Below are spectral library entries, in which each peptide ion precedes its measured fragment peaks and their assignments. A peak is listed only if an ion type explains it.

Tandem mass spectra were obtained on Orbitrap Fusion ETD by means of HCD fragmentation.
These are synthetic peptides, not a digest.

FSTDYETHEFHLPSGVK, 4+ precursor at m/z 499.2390
peak 884.490 45 (y8)
peak 829.896 225 (y14²⁺)
peak 820.891 20 (y14-H2O²⁺)
peak 772.382 229 (y13²⁺)
peak 737.427 41 (y7)
peak 691.357 116 (y12²⁺ 13C)
peak 690.849 112 (y12²⁺)
peak 681.847 65 (y12-H2O²⁺)
peak 626.328 136 (y11²⁺)
peak 616.295 59 (y16³⁺)
peak 600.375 83 (y6)
peak 587.282 97 (y15³⁺)
peak 575.806 68 (y10²⁺)
peak 553.600 42 (y14³⁺)
peak 515.253 53 (y13³⁺)
peak 487.288 427 (y5)
peak 390.236 44 (y4)
peak 341.182 45 (PSGV internal)
peak 251.151 22 (HL internal)
peak 244.147 76 (y5²⁺)
peak 242.113 36 (PSG internal)
peak 235.107 110 (b2)
peak 217.079 63 (TD internal)
peak 211.144 21 (LP internal)
peak 207.113 241 (a2)
peak 189.087 111 (ST internal)
peak 183.150 41 (LP-CO internal)
peak 171.077 85 (ST-H2O internal)
peak 161.092 65 (ST-CO internal)
peak 147.113 123 (y1)
peak 136.076 151 (imm. Y)
peak 130.087 68 (y1-NH3)
peak 129.102 144 (y1-H2O)
peak 120.081 999 (imm. F)
peak 110.071 181 (imm. H)
Confidence: 99%

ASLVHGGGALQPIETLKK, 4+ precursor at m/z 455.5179
peak 939.562 152 (y8-NH3)
peak 863.468 144 (b10)
peak 828.520 999 (y7)
peak 750.390 435 (b9)
peak 731.460 94 (y6)
peak 679.350 470 (b8)
peak 618.386 312 (y5)
peak 600.373 110 (y5-H2O)
peak 554.318 103 (PIETL internal)
peak 489.341 124 (y4)
peak 470.281 79 (y8-NH3²⁺)
peak 441.237 117 (PIET internal)
peak 432.241 86 (b10²⁺)
peak 423.231 81 (b10-H2O²⁺)
peak 414.763 493 (y7²⁺)
peak 340.184 97 (b8²⁺)
peak 275.207 114 (y2)
peak 243.133 75 (IE internal)
peak 211.144 131 (PI internal)
peak 201.123 107 (SL internal)
peak 183.149 302 (PI-CO internal)
peak 173.128 127 (SL-CO internal)
peak 159.076 139 (b2)
peak 147.113 222 (y1)
peak 131.082 158 (a2)
peak 130.086 120 (y1-NH3)
peak 129.102 372 (y1-H2O)
peak 129.066 79 (GA internal)
peak 110.071 336 (imm. H)
peak 102.055 51 (imm. E)
peak 101.071 369 (imm. Q)
Confidence: 99%

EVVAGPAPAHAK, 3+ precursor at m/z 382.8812
peak 691.395 47 (y7)
peak 594.341 159 (y6)
peak 523.300 619 (y5)
peak 426.247 68 (y4)
peak 377.194 59 (APAH internal)
peak 374.709 135 (y8²⁺)
peak 355.208 114 (y3)
peak 346.197 225 (y7²⁺)
peak 337.186 42 (PAPA internal)
peak 310.177 52 (b3-H2O)
peak 262.153 185 (y5²⁺)
peak 226.119 177 (AGP internal)
peak 201.124 147 (a2)
peak 147.113 137 (y1)
peak 130.087 54 (y1-NH3)
peak 129.102 429 (y1-H2O)
peak 110.072 999 (imm. H)
peak 102.055 71 (a1)
Confidence: 99%

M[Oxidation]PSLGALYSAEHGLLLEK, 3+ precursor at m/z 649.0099
peak 1259.662 253 (y11)
peak 1096.598 442 (y10)
peak 1009.563 195 (y9)
peak 938.537 173 (y8)
peak 899.492 257 (y17²⁺)
peak 851.465 318 (y16²⁺ 13C)
peak 850.960 264 (y16²⁺)
peak 841.956 140 (y16-H2O²⁺)
peak 809.492 314 (y7)
peak 807.446 286 (y15²⁺)
peak 750.906 986 (y14²⁺)
peak 686.877 322 (y12²⁺)
peak 686.352 141 (b7)
peak 672.430 337 (y6)
peak 643.003 298 (precursor-H2O³⁺)
peak 630.335 462 (y11²⁺)
peak 628.010 999 (precursor-CH4SO³⁺ 13C)
peak 627.677 725 (precursor-CH4SO³⁺)
peak 622.350 199 (b7-CH4SO)
peak 548.803 271 (y10²⁺)
peak 405.251 236 (y7²⁺)
peak 389.239 169 (y3)
peak 332.127 106 (b3)
peak 276.155 267 (y2)
peak 258.145 241 (y2-H2O)
peak 245.095 398 (b2)
peak 242.150 224 (LGA internal)
peak 217.100 111 (a2)
peak 185.092 122 (PS internal)
peak 181.097 369 (b2-CH4SO)
peak 147.113 415 (y1)
peak 136.076 358 (imm. Y)
peak 130.086 150 (y1-NH3)
peak 129.102 229 (y1-H2O)
peak 110.071 253 (imm. H)
peak 102.055 105 (imm. E)
Confidence: 99%

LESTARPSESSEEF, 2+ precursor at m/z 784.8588
peak 1403.633 170 (b13)
peak 1326.591 477 (y12)
peak 1274.588 918 (b12)
peak 1246.599 142 (a12)
peak 1239.531 103 (y11)
peak 1145.546 415 (b11)
peak 1117.545 114 (a11)
peak 1067.476 130 (y9)
peak 1058.512 351 (b10)
peak 971.479 529 (b9)
peak 911.365 137 (y8)
peak 775.862 459 (precursor-H2O²⁺)
peak 702.327 278 (b13²⁺)
peak 693.313 158 (b13-H2O²⁺)
peak 658.356 748 (b6)
peak 637.799 299 (b12²⁺)
peak 628.795 275 (b12-H2O²⁺)
peak 573.279 101 (b11²⁺)
peak 346.125 146 (SEE internal)
peak 295.128 156 (y2)
peak 277.118 999 (y2-H2O)
peak 259.092 98 (EE internal)
peak 243.134 940 (b2)
peak 217.081 84 (ES internal)
peak 215.139 841 (a2)
peak 185.091 76 (PS internal)
peak 166.086 435 (y1)
peak 120.081 162 (imm. F)
peak 102.055 290 (imm. E)
Confidence: 99%